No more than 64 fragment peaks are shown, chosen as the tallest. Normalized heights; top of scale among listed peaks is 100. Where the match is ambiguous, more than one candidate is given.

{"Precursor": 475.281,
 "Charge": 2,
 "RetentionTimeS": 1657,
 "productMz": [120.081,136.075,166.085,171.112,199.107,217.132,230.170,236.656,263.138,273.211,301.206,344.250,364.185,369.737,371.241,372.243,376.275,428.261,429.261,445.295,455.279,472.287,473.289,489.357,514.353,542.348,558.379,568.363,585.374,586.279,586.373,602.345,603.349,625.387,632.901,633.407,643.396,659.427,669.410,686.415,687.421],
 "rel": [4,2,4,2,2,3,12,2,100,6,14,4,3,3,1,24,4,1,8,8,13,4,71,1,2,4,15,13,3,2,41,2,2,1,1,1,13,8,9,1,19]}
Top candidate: [TMT6plex]-AATITPF, probability 0.99
Mods: a TMT 6/10/11-plex tag on the N-terminus
Calculated monoisotopic mass: 948.5483 Da
Cleavages seen: 6 of 6
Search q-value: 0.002
Protein's organism: Gallus gallus
Peptide ends: one end was not made by the enzyme
Order not fixed by the main ion series: none
Ions assigned:
  166.09 y1+ +F
  263.14 y2+ +P
  364.19 y3+ +T
  301.21 b1+ +[TMT6plex]-A
  372.24 b2+ +A
  473.29 b3+ +T
  586.37 b4+ +I
  687.42 b5+ +T
  455.28 b3-H2O+
  568.36 b4-H2O+
  669.41 b5-H2O+
  273.21 a1+
  344.25 a2+
  445.30 a3+
  558.38 a4+
  659.43 a5+
  171.11 internal-TP-CO
  199.11 internal-TP
  120.08 immonium F
  230.17 tag ion

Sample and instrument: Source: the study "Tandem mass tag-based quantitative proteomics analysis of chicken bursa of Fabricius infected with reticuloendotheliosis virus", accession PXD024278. The sample comes from Gallus gallus. Experimental condition: strain: specific-pathogen-free chicken; material: bursa of Fabricius; fraction: 5. Protein digestion was performed with trypsin. Setup: Q Exactive Plus, HCD.